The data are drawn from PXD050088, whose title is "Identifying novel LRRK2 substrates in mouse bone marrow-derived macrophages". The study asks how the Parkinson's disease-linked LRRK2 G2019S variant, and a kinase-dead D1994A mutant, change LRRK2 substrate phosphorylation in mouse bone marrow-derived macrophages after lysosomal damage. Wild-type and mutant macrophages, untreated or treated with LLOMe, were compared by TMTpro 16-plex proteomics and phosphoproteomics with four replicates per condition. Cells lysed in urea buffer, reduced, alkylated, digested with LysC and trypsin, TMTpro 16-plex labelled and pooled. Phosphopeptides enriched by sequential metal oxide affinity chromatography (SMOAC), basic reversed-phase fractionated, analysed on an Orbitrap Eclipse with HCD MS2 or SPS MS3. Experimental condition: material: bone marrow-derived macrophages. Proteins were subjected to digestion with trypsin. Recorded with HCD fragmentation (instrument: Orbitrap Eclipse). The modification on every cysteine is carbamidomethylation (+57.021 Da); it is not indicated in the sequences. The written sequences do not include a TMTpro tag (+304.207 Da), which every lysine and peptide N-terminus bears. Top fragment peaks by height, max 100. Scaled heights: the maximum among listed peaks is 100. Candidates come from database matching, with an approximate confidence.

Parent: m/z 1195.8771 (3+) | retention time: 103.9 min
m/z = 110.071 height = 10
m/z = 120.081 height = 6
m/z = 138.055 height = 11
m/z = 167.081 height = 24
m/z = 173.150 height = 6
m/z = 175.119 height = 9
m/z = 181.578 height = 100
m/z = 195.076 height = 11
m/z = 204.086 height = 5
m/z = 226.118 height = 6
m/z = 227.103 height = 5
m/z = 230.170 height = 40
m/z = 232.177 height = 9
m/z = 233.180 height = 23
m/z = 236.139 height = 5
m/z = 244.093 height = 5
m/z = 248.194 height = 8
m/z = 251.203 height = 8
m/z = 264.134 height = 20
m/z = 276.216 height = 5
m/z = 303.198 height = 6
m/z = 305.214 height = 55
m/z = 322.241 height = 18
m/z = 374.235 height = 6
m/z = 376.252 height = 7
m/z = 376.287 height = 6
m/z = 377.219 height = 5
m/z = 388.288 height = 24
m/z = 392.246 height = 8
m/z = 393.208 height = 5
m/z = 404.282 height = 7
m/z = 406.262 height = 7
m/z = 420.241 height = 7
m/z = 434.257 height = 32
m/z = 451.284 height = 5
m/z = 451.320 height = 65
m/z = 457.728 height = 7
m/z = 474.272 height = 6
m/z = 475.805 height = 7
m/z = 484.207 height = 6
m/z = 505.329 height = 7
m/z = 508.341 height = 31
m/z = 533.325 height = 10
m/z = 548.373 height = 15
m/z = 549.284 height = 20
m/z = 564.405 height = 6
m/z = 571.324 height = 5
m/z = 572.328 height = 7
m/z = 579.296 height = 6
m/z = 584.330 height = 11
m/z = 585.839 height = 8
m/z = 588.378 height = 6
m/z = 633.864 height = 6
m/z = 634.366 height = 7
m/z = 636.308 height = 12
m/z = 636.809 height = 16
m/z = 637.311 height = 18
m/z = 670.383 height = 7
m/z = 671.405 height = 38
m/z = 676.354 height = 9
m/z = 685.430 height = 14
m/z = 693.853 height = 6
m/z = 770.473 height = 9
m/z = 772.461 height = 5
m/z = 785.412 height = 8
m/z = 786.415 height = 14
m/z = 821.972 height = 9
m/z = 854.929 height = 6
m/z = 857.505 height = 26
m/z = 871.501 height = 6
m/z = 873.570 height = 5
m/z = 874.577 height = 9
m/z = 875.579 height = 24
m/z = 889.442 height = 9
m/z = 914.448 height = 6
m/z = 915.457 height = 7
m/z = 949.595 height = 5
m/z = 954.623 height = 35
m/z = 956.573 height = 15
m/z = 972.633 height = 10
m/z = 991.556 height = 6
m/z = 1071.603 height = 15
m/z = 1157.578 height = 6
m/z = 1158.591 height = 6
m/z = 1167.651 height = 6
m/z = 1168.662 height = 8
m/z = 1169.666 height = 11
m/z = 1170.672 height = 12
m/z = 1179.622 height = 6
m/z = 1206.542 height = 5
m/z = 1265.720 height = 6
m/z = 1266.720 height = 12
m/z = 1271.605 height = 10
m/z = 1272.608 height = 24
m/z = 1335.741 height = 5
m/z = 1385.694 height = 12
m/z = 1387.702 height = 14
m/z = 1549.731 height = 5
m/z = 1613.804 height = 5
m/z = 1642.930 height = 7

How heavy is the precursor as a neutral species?
In daltons, 3584.609, from (m/z − 1.00728) × 3.

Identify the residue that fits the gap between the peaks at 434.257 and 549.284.
Taking the difference yields 115.027, in agreement with aspartate (D), residue mass 115.027.

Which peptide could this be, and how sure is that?
EDKADS[Phospho]DLEDS[Phospho]PEDEADVSVYGK
ID confidence: 99%

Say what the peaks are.
451.320 (y_1), 508.341 (y_2), 671.405 (y_3), 770.473 (y_4), 857.505 (y_5), 956.573 (y_6), 1071.603 (y_7), 693.853 (y_10(2+)), 434.257 (b_1), 549.284 (b_2), 1167.651 (b_5), 584.330 (b_5(2+)), 676.354 (b_7-H3PO4(2+)), 854.929 (b_10-H3PO4(2+)), 406.262 (a_1), 305.214 (intact tag), 1168.662 (b_5 isotope), 1169.666 (b_5 2nd isotope), 1170.672 (b_5 3rd isotope)

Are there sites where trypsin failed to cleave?
The peptide has 1, after K3.